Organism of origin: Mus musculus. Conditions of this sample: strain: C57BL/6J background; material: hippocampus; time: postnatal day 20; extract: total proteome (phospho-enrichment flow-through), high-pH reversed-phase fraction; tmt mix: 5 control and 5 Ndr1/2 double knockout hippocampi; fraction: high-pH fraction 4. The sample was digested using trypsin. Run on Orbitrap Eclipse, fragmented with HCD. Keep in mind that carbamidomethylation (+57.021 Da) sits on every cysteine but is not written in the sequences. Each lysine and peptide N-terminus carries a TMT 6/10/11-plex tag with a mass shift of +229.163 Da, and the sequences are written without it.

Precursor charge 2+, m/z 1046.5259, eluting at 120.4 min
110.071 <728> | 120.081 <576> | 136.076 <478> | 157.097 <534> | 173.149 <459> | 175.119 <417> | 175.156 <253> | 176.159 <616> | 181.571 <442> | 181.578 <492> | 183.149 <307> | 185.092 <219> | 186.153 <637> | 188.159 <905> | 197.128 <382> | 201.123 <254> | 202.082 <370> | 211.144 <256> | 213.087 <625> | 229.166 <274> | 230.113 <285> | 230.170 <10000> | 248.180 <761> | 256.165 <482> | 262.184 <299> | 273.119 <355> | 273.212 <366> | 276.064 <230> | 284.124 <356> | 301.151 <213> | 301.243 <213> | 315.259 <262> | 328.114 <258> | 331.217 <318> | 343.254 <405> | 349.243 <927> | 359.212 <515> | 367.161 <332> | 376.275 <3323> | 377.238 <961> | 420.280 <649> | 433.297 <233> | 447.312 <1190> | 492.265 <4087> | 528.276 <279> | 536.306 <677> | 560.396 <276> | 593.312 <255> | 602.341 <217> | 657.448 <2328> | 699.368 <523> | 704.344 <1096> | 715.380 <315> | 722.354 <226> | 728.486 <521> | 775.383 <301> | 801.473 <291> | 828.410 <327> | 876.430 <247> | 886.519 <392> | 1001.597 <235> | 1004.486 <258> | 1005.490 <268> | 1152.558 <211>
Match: FDPDATQFIEYCK
Certainty: very strong
Theoretical neutral mass: 2091.0389 Da; Matched intensity: 55%; From protein: Sodium channel protein type 8 subunit alpha (Scn8a, Q9WTU3); Protein positions: 1793-1805; Protein's organism: Mus musculus; Precursor neutral mass: 2091.037 Da; Order not shown by the fragments: P3-D4, F8-I9
Peak labels:
m/z 230.170: cleaved tag
m/z 492.265: b(2)
m/z 376.275: y(1)
m/z 704.344: b(4)
m/z 377.238: b(1)
m/z 349.243: a(1)
m/z 536.306: y(2)
m/z 120.081: immonium F
m/z 699.368: y(3)
m/z 136.076: immonium Y
m/z 284.124: internal PDA
m/z 828.410: y(4)
m/z 775.383: b(5)
m/z 1005.490: b(7) iso1
m/z 328.114: internal DPD
m/z 1004.486: b(7)
m/z 876.430: b(6)
m/z 301.151: internal ATQ